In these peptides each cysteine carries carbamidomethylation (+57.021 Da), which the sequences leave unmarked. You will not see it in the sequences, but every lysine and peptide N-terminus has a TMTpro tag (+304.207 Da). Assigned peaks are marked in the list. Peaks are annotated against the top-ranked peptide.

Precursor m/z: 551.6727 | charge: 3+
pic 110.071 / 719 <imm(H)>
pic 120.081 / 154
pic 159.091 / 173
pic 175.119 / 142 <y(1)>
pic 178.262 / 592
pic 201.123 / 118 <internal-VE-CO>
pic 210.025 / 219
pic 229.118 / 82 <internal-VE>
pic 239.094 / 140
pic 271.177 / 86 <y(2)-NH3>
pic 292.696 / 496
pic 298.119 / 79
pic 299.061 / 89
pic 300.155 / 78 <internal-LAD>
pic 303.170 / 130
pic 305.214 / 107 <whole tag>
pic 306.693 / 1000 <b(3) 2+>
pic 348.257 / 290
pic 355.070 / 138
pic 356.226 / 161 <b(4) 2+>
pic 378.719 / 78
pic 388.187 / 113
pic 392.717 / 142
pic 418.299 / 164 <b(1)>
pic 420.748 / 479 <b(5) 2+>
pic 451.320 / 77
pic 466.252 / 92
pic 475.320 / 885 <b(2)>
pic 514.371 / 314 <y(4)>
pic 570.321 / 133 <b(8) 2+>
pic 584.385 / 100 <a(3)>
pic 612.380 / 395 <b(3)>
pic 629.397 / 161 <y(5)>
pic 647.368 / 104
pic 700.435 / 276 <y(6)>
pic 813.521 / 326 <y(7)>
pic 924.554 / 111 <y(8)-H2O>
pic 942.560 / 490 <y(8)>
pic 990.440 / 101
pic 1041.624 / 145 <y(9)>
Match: LGHVELADLLLR [0.99]
Share of listed intensity explained: 67%
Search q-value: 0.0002
Protein: Ankyrin repeat and SOCS box protein 10 (Asb10, Q91ZT7)
Protein's organism: Mus musculus
Residues whose order the peaks leave open: none

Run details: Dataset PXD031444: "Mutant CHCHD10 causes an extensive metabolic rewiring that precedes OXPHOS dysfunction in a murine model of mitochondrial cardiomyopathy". The sample was sourced from Mus musculus. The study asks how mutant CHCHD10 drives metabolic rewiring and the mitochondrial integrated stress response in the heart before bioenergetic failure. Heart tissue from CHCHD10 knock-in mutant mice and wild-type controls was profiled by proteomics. Sample details: material: heart. Digested with trypsin. Mass spectrometer Orbitrap Fusion Lumos, fragmentation HCD.